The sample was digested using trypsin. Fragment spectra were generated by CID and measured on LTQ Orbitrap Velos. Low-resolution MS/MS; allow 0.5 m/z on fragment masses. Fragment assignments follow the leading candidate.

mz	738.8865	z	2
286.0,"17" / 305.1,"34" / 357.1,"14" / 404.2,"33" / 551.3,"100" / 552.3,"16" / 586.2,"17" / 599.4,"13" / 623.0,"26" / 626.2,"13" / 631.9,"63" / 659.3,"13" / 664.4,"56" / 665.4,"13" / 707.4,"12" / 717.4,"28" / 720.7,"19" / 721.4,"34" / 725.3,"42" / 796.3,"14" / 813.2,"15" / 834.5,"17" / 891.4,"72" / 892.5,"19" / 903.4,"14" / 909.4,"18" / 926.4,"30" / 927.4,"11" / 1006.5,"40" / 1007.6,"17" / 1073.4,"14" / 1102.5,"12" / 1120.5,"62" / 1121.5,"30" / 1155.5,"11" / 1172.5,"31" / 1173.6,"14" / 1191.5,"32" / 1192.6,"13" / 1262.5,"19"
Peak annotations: 305.1 = y3+; 404.2 = y4+; 551.3 = y5+; 664.4 = y6+; 834.5 = y8+; 891.4 = y9+; 1006.5 = y10+; 1120.5 = y11+; 1191.5 = y12+; 1262.5 = y13+; 631.9 = y13++; 286.0 = b3+; 357.1 = b4+; 586.2 = b6+; 813.2 = b9+; 926.4 = b10+; 1073.4 = b11+; 1172.5 = b12+; 717.4 = y7-H2O+; 1102.5 = y11-H2O+; 626.2 = b7-NH3+; 725.3 = b8-NH3+; 796.3 = b9-NH3+; 909.4 = b10-NH3+; 1155.5 = b12-NH3+; 552.3 = y5+ isotope; 665.4 = y6+ isotope; 892.5 = y9+ isotope; 927.4 = b10+ isotope; 1007.6 = y10+ isotope; 1121.5 = y11+ isotope; 1192.6 = y12+ isotope
Best hit: DVAANDGVALFVGTK
Confidence: firm
Explained intensity: 86%; Backbone bonds with an ion: 10 of 14; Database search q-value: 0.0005; Precursor neutral mass: 1475.758 Da; Order taken from the database: D1-V2, V8-A9, G13-K15